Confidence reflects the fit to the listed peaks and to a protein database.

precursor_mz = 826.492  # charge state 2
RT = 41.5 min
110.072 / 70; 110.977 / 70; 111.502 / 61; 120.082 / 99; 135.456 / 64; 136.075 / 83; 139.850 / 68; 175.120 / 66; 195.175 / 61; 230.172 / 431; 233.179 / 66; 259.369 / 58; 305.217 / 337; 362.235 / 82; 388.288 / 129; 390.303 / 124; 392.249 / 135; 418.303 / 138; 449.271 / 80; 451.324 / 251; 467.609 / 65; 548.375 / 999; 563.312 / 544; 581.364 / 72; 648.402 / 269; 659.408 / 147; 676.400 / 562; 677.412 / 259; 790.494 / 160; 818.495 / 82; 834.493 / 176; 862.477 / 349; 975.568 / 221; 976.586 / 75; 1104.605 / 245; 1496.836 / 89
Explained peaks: 305.217 whole tag; 362.235 b1; 449.271 b2; 451.324 y1; 548.375 y2; 563.312 b3; 648.402 a4; 659.408 y3-H2O; 676.400 b4; 677.412 y3; 790.494 y4; 862.477 b5; 975.568 b6; 976.586 y5; 1104.605 b7
Sequence: [TMTpro]-GSNIWLEPK[TMTpro]
Assignment confidence: confident
Could also be: none
Matched intensity: 67%
Bond coverage: 8 of 8
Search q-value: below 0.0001
From protein: Rab11 family-interacting protein 5 (Rab11fip5, Q6ZQ33)
Residues: 727-735
Precursor neutral mass: 1650.969 Da

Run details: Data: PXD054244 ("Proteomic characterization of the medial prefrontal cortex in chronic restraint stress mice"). The origin of the sample is Mus musculus. The sample: material: medial prefrontal cortex. Enzyme: trypsin. Measured on Orbitrap Fusion Lumos.